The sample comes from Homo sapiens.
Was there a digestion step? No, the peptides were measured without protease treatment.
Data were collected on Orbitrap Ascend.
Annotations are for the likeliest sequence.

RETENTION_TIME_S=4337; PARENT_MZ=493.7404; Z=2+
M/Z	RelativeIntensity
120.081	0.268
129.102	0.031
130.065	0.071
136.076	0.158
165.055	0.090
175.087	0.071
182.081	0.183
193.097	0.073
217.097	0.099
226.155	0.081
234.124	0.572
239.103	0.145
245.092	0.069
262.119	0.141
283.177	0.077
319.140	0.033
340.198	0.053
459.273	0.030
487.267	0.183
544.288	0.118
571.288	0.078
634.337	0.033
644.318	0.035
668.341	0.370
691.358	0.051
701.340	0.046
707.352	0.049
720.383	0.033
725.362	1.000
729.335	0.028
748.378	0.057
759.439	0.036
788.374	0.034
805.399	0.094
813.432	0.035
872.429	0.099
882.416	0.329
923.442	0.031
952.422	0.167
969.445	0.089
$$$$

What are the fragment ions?
y7 725.36
a2 234.12
y6 668.34
imm. F 120.08
internal PKGFG 487.27
y1 182.08
imm. Y 136.08
y2 239.10
b2 262.12
b5 544.29
y8 872.43
b8 805.40
internal PK 226.16
y5 571.29
internal GPK 283.18
b2-NH3 245.09
b7 748.38
internal GPKG 340.20
b8-NH3 788.37
b3 319.14
a7 720.38

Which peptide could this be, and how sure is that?
NFGPKGFGY [confident]

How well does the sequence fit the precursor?
The calculated value is m/z 493.7402, and the resulting error is +0.5 ppm.

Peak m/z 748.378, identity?
Peak at m/z 748.378, assigned b7: the first 7 residues (NFGPKGF), charge 1+.

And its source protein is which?
Cysteine and glycine-rich protein 2 (CSRP2, Q16527), residues 174 to 182.

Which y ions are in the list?
y1, y2, y5, y6, y7 and y8.